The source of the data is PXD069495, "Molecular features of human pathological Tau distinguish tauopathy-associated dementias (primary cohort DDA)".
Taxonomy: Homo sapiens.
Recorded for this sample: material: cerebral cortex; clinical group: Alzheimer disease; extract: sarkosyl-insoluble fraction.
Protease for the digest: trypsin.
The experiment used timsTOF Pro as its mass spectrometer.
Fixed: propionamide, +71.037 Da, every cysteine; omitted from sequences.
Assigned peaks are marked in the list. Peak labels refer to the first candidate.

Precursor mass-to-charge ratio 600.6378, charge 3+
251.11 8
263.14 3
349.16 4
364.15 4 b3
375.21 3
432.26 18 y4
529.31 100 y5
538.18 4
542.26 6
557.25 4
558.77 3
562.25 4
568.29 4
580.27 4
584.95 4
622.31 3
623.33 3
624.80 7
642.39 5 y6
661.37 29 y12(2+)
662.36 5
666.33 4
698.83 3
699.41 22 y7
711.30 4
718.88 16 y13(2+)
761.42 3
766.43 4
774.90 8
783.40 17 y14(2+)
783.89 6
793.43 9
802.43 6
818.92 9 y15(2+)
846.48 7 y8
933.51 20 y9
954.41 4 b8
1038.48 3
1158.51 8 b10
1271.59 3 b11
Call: YAEDPYKSFGLPSIGR
Certainty: secure
Modifications: none
Elemental formula: C83H122N20O25
Calculated monoisotopic mass: 1798.8890 Da
Precursor mass error: +1.4 ppm
Share of listed intensity explained: 69%
Bond coverage: 10 of 15
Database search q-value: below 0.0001
Protein match: Propionyl-CoA carboxylase alpha chain, mitochondrial (PCCA, P05165)
Position in protein: 401-416
Species: Homo sapiens